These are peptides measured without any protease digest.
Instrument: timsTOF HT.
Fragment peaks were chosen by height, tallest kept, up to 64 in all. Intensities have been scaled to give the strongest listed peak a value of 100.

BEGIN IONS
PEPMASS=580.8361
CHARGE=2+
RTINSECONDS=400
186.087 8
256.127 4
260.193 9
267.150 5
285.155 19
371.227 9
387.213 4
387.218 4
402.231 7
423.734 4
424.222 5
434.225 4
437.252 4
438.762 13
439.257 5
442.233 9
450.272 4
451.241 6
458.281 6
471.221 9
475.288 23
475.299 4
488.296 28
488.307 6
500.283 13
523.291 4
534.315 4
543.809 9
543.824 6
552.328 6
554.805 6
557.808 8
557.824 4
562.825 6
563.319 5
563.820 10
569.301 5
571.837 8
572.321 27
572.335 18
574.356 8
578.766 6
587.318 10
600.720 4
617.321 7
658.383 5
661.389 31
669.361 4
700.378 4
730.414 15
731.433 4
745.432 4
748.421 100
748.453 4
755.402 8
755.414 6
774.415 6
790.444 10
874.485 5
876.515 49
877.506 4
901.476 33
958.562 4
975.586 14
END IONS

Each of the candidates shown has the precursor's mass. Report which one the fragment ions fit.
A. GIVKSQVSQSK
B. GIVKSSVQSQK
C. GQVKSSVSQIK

C, i.e. GQVKSSVSQIK. Matched b and y ions by option: 1 for A, 2 for B and 16 for C.

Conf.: confident, 99%
Marked peaks: 748.421 -> y7, 876.515 -> y8, 901.476 -> b9, 661.389 -> y6, 488.296 -> y9²⁺, 572.321 -> p-NH3²⁺, 475.288 -> y4, 285.155 -> b3, 730.414 -> y7-H2O, 975.586 -> y9, 438.762 -> y8²⁺, 500.283 -> b5, 587.318 -> b6, 371.227 -> y3-NH3, 543.809 -> y10-NH3²⁺, 442.233 -> b9-H2O²⁺, 755.402 -> b8-H2O, 186.087 -> b2, 574.356 -> y5, 552.328 -> y10²⁺, 451.241 -> b9²⁺, 569.301 -> b6-H2O, 387.213 -> b8²⁺, 669.361 -> b7-NH3, 958.562 -> y9-NH3